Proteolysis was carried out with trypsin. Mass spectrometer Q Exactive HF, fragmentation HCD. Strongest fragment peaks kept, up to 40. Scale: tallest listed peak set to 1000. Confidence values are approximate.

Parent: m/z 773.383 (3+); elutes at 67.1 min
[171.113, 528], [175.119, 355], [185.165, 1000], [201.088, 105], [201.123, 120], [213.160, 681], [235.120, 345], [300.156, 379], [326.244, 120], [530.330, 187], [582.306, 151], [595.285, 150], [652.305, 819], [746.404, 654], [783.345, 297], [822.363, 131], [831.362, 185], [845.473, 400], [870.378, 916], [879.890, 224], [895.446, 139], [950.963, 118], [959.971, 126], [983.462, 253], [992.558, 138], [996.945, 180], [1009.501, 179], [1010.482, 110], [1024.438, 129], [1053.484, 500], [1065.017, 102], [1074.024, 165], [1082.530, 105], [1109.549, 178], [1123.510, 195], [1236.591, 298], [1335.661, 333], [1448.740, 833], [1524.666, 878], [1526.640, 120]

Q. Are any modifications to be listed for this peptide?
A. No modification to report.

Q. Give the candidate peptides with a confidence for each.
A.
  VIIFSPHPDDDVISMGGTFDR - 0.90

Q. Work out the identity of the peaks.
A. 185.165 a2+ | 870.378 y8+ | 1524.666 y14+ | 1448.740 b13+ | 652.305 y6+ | 213.160 b2+ | 1053.484 y19++ | 175.119 y1+ | 235.120 internal PH | 1335.661 b12+ | 1236.591 b11+ | 783.345 y7+ | 983.462 y9+ | 879.890 y16++ | 831.362 y15++ | 996.945 y18++ | 595.285 y5+ | 822.363 y15-H2O++ | 326.244 b3+ | 201.123 internal IS | 1082.530 y10+

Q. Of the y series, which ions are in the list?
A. y1, y5, y6, y7, y8, y9, y10, y14, y15, y16, y18 and y19.

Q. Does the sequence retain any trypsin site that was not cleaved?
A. None.

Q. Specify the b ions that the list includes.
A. b2, b3, b11, b12 and b13.

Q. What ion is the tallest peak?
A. Peak m/z 185.165 -> a2+: the first 2 residues (VI), charge 1+, minus CO.